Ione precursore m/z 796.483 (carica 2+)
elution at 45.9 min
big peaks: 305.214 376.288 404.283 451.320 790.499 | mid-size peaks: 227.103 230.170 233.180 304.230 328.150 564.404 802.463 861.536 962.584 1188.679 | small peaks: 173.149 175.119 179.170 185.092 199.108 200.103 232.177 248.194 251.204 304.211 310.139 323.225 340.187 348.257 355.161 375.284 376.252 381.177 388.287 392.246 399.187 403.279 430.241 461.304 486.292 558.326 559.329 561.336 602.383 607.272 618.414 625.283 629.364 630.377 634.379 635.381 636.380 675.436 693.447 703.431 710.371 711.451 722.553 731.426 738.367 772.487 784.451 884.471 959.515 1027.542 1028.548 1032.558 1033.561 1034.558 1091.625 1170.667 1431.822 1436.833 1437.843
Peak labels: 451.320 = y1 +K(+304.21) | 564.404 = y2 +L | 693.447 = y3 +E | 790.499 = y4 +P | 861.536 = y5 +A | 962.584 = y6 +T | 1091.625 = y7 +E | 1188.679 = y8 +P | 404.283 = b1 +(+304.21)-V | 630.377 = b3 +PE | 731.426 = b4 +T | 802.463 = b5 +A | 675.436 = y3-H2O | 772.487 = y4-H2O | 1170.667 = y8-H2O | 784.451 = b5-H2O | 376.288 = a1 | 602.383 = a3 | 703.431 = a4 | 199.108 = int. PE-CO | 227.103 = int. PE | 310.139 = int. PET-H2O | 328.150 = int. PET | 340.187 = int. PEL | 399.187 = int. PETA | 625.283 = int. PETAPE | 305.214 = cleaved tag
Best hit: (+304.21)-VPETAPELK(+304.21) [0.99]
Calculated monoisotopic mass: 1590.9478 Da; Matched intensity: 80%; Cleavages seen: 8 of 8; Order not shown by the fragments: none

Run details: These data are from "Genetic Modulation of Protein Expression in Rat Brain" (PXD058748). Biological source: Rattus norvegicus. Recorded for this sample: material: whole brain. Proteins were subjected to digestion with trypsin. Setup: Orbitrap Fusion, HCD.